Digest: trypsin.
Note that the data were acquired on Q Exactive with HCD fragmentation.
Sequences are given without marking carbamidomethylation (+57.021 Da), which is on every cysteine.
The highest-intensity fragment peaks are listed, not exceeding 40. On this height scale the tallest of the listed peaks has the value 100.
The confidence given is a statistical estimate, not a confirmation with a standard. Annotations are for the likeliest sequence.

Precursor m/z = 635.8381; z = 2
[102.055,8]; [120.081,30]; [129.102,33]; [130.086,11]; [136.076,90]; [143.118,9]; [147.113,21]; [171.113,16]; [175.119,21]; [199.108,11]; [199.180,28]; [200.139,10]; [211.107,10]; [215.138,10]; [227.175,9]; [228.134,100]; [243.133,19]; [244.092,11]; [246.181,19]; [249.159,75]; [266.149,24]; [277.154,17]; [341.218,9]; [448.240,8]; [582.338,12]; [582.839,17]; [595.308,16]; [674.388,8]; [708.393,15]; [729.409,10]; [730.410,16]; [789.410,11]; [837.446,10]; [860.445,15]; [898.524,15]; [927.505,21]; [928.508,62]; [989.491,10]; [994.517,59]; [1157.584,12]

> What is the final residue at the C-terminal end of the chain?
Lysine, i.e. K.

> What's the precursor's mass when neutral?
Multiplying (m/z − 1.00728) by 2 gives a neutral mass of 1269.662 Da.

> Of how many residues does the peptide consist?
The peptide is 11 residues long.

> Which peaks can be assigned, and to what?
147.113 -> y1, 246.181 -> y2, 448.240 -> y4, 595.308 -> y5, 708.393 -> y6, 994.517 -> y9, 1157.584 -> y10, 277.154 -> b2, 129.102 -> y1-H2O, 130.086 -> y1-NH3, 249.159 -> a2, 120.081 -> immonium F, 136.076 -> immonium Y

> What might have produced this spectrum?
LYGTQLFSDVK [0.99]

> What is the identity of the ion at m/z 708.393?
m/z 708.393 represents y6, namely the last 6 residues (LFSDVK), charge 1+.

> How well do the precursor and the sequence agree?
Computed m/z 635.8375, giving +0.9 ppm error.